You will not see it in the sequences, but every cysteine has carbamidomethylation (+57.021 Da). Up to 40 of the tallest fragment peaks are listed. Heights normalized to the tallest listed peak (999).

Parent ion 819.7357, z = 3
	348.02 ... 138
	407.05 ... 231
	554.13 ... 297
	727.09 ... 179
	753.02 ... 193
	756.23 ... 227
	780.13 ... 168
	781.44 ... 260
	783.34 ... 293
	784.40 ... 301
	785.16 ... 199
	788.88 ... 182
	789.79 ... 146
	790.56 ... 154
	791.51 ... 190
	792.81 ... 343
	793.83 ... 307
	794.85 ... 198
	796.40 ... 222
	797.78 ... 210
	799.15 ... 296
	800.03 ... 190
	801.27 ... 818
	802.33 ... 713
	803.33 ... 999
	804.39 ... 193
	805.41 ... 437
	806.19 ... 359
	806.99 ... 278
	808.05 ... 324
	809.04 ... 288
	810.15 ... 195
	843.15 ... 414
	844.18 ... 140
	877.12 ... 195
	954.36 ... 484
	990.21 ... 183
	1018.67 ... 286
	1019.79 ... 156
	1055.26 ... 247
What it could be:
* AVFQAYIEAAEIM[Oxidation]LEEDVASNK (prob. 0.60)
Observed mass: 2456.185 Da
What each peak is:
y3	348.02
b14(2+)	784.40

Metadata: Untargeted LC-MS runs of samples labelled Opuntia (prickly pear cactus), in two groups coded E and EndoR that were acquired on different occasions. Proteins were subjected to digestion with trypsin. For these spectra the fragmentation method was CID. Fragments were measured at unit resolution, so match them within 0.5 m/z.